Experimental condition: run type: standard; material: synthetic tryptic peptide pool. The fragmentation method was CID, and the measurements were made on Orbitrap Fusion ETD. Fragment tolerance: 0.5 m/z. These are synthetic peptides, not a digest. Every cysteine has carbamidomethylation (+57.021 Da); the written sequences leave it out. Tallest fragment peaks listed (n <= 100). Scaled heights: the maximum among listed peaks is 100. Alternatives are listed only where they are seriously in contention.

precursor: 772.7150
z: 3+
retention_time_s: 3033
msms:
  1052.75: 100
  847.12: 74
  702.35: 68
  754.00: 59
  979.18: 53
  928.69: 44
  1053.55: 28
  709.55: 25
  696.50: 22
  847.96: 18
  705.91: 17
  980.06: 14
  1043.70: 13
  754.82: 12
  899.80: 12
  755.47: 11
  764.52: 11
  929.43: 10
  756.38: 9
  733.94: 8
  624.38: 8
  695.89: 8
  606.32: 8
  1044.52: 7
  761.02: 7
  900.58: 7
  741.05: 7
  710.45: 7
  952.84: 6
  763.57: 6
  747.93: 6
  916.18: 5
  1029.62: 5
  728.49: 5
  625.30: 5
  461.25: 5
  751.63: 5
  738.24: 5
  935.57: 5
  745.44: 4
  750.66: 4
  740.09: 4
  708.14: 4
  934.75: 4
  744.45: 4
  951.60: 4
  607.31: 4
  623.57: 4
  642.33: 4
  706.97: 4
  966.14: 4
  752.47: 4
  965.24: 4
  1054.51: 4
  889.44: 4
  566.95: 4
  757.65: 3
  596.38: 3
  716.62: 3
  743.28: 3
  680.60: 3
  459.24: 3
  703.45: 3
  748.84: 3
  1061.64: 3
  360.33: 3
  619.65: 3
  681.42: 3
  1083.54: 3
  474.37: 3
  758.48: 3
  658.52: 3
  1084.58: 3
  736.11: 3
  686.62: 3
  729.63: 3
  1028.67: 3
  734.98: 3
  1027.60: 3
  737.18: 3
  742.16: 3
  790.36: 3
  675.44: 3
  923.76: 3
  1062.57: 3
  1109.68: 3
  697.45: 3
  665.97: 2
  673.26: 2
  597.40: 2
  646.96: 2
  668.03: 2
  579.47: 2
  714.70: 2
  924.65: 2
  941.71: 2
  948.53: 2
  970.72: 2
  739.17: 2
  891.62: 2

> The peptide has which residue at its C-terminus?
Arginine, i.e. R.

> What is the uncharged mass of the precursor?
2315.123 Da, which is the difference m/z − 1.00728 multiplied by 3.

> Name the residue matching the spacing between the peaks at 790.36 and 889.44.
The residue mass of valine (V) is 99.07, which matches the gap of 99.08.

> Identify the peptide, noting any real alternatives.
VLFTYFQGDIGSVVDEHFSR
Confidence in the match: 0.99

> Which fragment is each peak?
y(18)²⁺ 1052.75
y(15)²⁺ 847.12
y(18)³⁺ 702.35
y(17)²⁺ 979.18
y(16)²⁺ 928.69
y(13)²⁺ 709.55
b(5) 624.38
b(4) 461.25
y(7) 889.44
b(3) 360.33
y(6) 790.36

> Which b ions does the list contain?
b3, b4 and b5.

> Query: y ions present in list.
y6, y7, y13, y15, y16, y17 and y18.

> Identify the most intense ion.
For m/z 1052.75, the assignment is y(18)²⁺: the last 18 residues (FTYFQGDIGSVVDEHFSR), charge 2+.